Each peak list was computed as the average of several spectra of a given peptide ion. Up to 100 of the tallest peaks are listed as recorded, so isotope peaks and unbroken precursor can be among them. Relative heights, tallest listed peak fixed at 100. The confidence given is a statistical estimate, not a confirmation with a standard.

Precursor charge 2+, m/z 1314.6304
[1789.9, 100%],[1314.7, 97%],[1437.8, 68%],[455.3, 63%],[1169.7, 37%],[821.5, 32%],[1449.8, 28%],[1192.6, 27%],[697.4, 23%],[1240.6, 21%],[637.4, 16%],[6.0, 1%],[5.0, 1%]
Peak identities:
1169.7 y12
1240.6 y13
1789.9 y18
1192.6 b12
821.5 b9-H2O
637.4 b7-NH3 or y6-NH3
Peptide candidates:
- SPVTPGN(deam)GQPQQPVADANGSAPSEPPK | uncertain
- SPVTPGNGQ(deam)PQQPVADANGSAPSEPPK | outside chance
The fragments leave the site open.

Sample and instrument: Sample source (organism): Zea mays. Acquired with HCD fragmentation. Expect fragment mass errors of up to 0.5 m/z.